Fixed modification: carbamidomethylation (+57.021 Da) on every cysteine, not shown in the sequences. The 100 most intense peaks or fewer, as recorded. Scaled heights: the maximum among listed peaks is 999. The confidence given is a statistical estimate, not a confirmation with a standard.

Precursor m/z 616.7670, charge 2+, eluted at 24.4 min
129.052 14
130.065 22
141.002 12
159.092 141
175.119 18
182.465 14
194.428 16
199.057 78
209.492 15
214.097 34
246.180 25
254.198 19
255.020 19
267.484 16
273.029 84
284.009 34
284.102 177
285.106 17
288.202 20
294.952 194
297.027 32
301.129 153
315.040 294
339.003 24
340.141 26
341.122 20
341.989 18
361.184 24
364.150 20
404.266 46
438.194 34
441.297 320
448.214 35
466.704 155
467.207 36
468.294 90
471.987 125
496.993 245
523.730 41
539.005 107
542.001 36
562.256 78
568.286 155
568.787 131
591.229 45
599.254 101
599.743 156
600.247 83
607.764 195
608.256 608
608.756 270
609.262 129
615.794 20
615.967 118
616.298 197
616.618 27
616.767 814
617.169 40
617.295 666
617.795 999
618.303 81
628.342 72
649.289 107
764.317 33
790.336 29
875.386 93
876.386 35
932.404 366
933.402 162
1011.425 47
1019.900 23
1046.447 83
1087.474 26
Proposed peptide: WNGPESNSGER
Confidence: very strong, 99%
Not ruled out: none found
Modified residues: none
Theoretical neutral mass: 1231.5218 Da
Precursor error: -1.9 ppm
Bond coverage: 8 of 10
Order taken from the database: P4-E5, G9-E10
Assigned peaks: imm W 159.092, y_1 175.119, b_2-NH3 284.102, b_2-NH3 isotope 285.106, b_2 301.129, b_3-H2O 340.141, b_3-NH3 341.122, y_3 361.184, y_8++ 438.194, y_4 448.214, y_9++ 466.704, y_9++ isotope 467.207, y_10++ 523.730, y_5 562.256, parent-H2O++ 607.764, parent-NH3++ 608.256, parent-NH3++ isotope 608.756, parent-NH3++ 2nd isotope 609.262, parent++ 616.767, y_6 649.289, y_8 875.386, y_8 isotope 876.386, y_9 932.404, y_9 isotope 933.402, y_10 1046.447

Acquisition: The sample was taken from Homo sapiens. Fragmentation was carried out by HCD.